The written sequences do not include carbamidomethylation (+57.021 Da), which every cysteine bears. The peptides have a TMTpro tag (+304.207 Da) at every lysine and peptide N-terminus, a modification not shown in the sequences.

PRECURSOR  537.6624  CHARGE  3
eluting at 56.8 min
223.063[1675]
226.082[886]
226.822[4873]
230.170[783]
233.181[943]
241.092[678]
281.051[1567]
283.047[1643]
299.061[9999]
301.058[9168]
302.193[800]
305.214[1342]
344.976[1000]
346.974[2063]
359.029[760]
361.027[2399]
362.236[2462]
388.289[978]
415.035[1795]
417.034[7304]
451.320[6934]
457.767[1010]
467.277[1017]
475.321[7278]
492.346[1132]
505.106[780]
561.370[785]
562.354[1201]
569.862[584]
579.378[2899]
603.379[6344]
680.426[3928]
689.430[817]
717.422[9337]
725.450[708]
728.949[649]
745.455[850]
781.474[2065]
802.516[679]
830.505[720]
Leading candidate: GLQNLTTQK
Posterior probability: 99%
Calculated monoisotopic mass: 1609.9649 Da
Protein: Uracil phosphoribosyltransferase (Bd1532, Q6MMU1)
Order not fixed by the main ion series: none
Fragment ions:
717.422: b4
475.321: b2
451.320: y1
603.379: b3
680.426: y3
579.378: y2
362.236: b1
781.474: y4
305.214: tag ion
562.354: y2-17
689.430: a4
561.370: y2-18
830.505: b5
802.516: a5

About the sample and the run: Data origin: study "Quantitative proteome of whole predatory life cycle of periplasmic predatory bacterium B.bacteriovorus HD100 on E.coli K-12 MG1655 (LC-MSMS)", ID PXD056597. The sample material stems from Bdellovibrio bacteriovorus HD100. Sample details: strain: HD100 and K-12 MG1655; material: cell pellet; genotype: wild type; medium: Ca/HEPES buffer. Digest: trypsin. Tandem mass spectra were obtained on Orbitrap Fusion Lumos.